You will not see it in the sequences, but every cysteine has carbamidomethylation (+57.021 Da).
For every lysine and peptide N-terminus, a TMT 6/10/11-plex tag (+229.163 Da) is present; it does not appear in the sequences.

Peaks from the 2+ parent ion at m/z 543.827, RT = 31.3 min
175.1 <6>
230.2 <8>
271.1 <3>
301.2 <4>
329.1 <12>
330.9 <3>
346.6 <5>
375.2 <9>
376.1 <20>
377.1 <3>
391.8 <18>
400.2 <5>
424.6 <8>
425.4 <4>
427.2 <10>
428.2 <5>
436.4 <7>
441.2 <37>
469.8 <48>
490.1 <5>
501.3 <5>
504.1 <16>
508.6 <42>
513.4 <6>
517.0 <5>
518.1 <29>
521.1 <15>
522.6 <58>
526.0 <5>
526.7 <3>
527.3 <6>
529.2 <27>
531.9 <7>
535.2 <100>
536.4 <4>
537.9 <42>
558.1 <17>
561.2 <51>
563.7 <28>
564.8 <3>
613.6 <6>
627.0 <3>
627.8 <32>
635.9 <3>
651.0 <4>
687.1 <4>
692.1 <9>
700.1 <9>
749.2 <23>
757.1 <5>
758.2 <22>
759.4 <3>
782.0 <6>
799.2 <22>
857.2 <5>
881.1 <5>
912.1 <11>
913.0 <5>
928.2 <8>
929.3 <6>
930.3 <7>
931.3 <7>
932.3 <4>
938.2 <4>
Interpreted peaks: {"b1": 329.1, "b2": 400.2, "b3": 529.2, "y5": 558.1, "y6": 687.1, "b5": 700.1, "y7": 758.2, "b6": 799.2, "b7": 912.1, "b7 isotope": 913.0}
Best hit: VAENGVLR (high, 98%)
Chemical formula: C44[13C]4H84N13[15N]O14
Calculated mass: 1085.6396 Da
Intensity explained: 15%
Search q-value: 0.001
Protein's organism: Mus musculus
Neutral mass: 1085.639 Da
Residues the ladder does not order: N4-G5

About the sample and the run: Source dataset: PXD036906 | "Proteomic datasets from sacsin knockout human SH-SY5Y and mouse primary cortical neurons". The analysed material came from Mus musculus. Peptides were generated by digestion with trypsin. Fragment ions were generated by CID. Fragments were measured at unit resolution, so match them within 0.5 m/z.